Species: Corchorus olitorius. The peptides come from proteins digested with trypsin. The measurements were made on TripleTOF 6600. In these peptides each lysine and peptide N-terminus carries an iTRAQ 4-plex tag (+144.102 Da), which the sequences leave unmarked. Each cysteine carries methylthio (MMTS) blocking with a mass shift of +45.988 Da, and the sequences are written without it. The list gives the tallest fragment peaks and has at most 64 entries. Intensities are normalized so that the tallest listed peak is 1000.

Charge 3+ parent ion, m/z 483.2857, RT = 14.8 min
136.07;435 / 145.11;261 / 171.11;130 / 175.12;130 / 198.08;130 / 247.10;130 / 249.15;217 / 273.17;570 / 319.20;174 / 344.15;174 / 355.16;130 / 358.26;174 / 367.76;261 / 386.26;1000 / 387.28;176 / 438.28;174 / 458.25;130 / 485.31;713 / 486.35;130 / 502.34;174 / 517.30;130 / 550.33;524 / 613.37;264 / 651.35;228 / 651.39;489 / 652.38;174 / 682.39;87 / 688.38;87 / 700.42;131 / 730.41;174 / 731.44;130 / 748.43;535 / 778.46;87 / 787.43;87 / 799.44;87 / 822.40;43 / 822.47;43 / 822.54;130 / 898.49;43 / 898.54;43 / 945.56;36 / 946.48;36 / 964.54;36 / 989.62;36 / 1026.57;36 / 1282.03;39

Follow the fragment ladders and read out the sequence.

Precursor record: m/z 483.2857 | charge 3+ | neutral mass 1446.835 Da.

y series | from C-terminus | start H2O + H+ (19.018):
y1 175.12: +156.10 = R
y? 550.33: +375.21 = an unresolved gap
y? 651.39: +101.06 = T
y? 748.43: +97.04 = P
Gap between the last y ion and the whole peptide (MH+): 699.41 = an unresolved gap

b ions: N-terminus first, starting mass one proton (1.007):
b1 273.17: +272.16 = Q with the terminal +144.10
b2 386.26: +113.09 = L/I
b3 485.31: +99.05 = V
b4 613.37: +128.06 = Q

Given the precursor mass, the b ion at 613.37 and the y ion at 748.43 break bonds that are 87.05 apart: S

Putting the steps together: QLVQSPT[375.21 Da]R. This is not a full sequence. Read L as L or I.

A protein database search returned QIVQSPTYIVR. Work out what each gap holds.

The gap of 375.21 is YIV, calculated 375.216.
The whole peptide comes to 1446.832 Da, against 1446.835 measured.

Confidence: 99%
Peaks accounted for:
136.07 → imm(Y)
145.11 → whole tag
175.12 → y1
273.17 → b1
358.26 → a2
386.26 → b2
485.31 → b3
550.33 → y4
613.37 → b4
651.39 → y5
682.39 → b5-18
700.42 → b5
730.41 → y6-18
748.43 → y6